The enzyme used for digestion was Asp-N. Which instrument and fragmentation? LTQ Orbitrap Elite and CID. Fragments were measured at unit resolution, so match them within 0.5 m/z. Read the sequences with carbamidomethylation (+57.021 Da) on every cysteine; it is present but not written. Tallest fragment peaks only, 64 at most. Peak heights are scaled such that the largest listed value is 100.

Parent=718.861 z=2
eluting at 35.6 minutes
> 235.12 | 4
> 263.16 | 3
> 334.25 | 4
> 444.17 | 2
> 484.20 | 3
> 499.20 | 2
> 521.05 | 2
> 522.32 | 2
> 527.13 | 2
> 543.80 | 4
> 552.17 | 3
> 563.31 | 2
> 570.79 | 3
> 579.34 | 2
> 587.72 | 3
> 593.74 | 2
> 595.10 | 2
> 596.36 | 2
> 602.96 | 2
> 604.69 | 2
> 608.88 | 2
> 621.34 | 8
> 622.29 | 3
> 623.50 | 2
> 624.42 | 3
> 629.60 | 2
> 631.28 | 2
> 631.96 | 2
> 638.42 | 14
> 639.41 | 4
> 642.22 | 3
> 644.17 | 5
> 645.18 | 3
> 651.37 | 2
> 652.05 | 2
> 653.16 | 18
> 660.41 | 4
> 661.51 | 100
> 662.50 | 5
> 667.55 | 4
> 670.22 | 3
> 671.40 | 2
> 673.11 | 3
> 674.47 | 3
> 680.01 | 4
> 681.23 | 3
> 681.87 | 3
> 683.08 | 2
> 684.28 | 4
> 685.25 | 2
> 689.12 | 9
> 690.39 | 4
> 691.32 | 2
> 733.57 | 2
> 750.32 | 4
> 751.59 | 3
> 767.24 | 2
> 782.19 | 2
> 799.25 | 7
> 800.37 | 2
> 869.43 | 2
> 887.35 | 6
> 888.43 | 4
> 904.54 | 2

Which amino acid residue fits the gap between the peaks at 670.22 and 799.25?
gap=129.03; residue=glutamate (E); residue mass=129.04

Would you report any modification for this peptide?
No reportable modification.

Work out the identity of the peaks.
- a2, 235.12
- b2, 263.16
- b3, 334.25
- y5-NH3, 621.34
- y5-NH3 iso1, 622.29
- y5, 638.42
- y5 iso1, 639.41
- b6-NH3, 653.16
- y11^2, 661.51
- b6, 670.22
- b7, 799.25
- b7 iso1, 800.37

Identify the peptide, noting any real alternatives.
DFAAQHEHLRRG 0.99

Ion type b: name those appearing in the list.
b2, b3, b6 and b7.